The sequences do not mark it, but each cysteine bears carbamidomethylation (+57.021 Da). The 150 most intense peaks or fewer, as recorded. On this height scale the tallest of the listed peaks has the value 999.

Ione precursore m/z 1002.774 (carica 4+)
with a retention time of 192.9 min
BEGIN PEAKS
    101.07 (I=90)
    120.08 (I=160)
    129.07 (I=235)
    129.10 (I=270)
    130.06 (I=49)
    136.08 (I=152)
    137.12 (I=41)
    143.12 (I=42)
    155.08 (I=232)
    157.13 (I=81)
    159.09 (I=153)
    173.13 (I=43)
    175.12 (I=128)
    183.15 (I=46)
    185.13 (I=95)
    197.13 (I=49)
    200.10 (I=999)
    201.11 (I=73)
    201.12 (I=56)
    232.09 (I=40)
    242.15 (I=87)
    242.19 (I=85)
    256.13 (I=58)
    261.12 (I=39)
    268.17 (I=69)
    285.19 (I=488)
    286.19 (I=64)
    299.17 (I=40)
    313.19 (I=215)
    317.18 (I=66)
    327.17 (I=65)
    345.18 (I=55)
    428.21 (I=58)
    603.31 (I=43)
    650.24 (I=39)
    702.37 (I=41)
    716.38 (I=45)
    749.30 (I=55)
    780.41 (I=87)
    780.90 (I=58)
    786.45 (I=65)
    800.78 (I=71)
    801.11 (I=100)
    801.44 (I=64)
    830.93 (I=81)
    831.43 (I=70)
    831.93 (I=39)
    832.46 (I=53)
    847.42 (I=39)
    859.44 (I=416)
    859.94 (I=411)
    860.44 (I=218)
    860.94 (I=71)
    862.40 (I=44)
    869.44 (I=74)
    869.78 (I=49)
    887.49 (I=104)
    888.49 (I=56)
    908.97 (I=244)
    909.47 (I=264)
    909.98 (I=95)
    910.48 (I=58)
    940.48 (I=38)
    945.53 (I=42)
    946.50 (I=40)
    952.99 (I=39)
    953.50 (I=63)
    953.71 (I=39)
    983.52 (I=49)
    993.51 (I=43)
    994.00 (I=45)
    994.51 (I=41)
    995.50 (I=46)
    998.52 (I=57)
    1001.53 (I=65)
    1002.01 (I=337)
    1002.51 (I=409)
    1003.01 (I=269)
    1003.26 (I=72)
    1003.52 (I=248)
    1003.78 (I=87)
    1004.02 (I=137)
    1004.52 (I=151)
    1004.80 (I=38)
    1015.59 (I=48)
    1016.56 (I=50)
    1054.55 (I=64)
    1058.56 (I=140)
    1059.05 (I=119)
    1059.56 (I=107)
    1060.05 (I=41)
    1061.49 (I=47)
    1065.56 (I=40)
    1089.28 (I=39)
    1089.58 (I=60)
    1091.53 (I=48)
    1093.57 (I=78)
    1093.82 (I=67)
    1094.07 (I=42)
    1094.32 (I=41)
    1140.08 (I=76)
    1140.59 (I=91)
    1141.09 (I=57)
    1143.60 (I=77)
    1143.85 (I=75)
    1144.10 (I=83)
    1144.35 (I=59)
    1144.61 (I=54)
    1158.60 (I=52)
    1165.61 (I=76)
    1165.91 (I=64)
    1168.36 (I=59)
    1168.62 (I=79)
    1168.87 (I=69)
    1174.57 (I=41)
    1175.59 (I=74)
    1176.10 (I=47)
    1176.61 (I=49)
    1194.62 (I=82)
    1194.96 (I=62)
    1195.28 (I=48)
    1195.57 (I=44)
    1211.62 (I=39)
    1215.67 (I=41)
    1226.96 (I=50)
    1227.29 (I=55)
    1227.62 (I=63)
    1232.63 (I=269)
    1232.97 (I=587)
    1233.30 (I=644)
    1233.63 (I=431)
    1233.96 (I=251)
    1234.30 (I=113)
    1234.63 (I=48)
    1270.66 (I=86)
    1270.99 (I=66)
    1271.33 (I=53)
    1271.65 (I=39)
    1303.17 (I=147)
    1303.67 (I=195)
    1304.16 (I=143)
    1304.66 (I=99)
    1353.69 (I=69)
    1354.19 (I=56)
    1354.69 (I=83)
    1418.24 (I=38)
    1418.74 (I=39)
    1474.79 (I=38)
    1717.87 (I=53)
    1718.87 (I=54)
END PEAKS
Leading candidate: AGALN[Deamidated]SNDAFVLKTPSAAYLWVGTGASEAEKTGAQELLR (0.85); alternatively AGALNSN[Deamidated]DAFVLKTPSAAYLWVGTGASEAEKTGAQELLR (0.10)
Modified residues: deamidation on N5
Formula: C177H279N47O59
Backbone bonds with an ion: 21 of 38
Protein's organism: Homo sapiens
Stretches of unproven order: A1-G2, S6-V11, P15-A17, L20-W21, G25-A26, S27-E28, A29-E30, G33-L38
Peak identities (top candidate): 200.10 = b3; 1233.30 = y35 3+ 2nd isotope; 1232.97 = y35 3+ isotope; 285.19 = a4; 1233.63 = y35 3+ 3rd isotope; 859.44 = y17 2+; 859.94 = y17 2+ isotope; 1232.63 = y35 3+; 909.47 = y18 2+ isotope; 908.97 = y18 2+; 129.07 = b2; 860.44 = y17 2+ 2nd isotope; 313.19 = b4; 1303.67 = y25 2+ isotope; 120.08 = immonium F; 159.09 = immonium W; 136.08 = immonium Y; 1303.17 = y25 2+; 1304.16 = y25 2+ 2nd isotope; 1058.56 = y20 2+; 175.12 = y1; 1059.05 = y20 2+ isotope; 1059.56 = y20 2+ 2nd isotope; 887.49 = y8; 1304.66 = y25 2+ 3rd isotope; 909.98 = y18 2+ 2nd isotope; 185.13 = int. AL; 1140.59 = y21 2+ isotope; 101.07 = a2; 780.41 = y15 2+; 242.15 = int. GAL; 242.19 = int. LK; 1354.69 = y26 2+ 2nd isotope; 157.13 = int. AL-CO; 830.93 = y16 2+; 1140.08 = y21 2+; 1165.61 = b23-H2O 2+; 1175.59 = y22 2+; 201.11 = b3 isotope; 860.94 = y17 2+ 3rd isotope; 831.43 = y16 2+ isotope; 1353.69 = y26 2+; 327.17 = int. PSAA; 786.45 = y7; 286.19 = a4 isotope; 256.13 = int. PSA; 910.48 = y18 2+ 3rd isotope; 428.21 = b5; 998.52 = p-NH3 4+; 1141.09 = y21 2+ 2nd isotope; 888.49 = y8 isotope; 1354.19 = y26 2+ isotope; 1718.87 = y17 isotope; 1717.87 = y17; 1015.59 = y9; 1061.49 = b11; 1176.10 = y22 2+ isotope; 716.38 = y13 2+; 603.31 = int. PSAAYL; 993.51 = y19-NH3 2+; 1174.57 = b12; 1060.05 = y20 2+ 3rd isotope; 1215.67 = y11; 702.37 = b14 2+; 952.99 = y36 4+; 831.93 = y16 2+ 2nd isotope

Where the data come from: The sample was obtained from Homo sapiens. Proteolytic enzyme: trypsin. For these spectra the fragmentation method was HCD.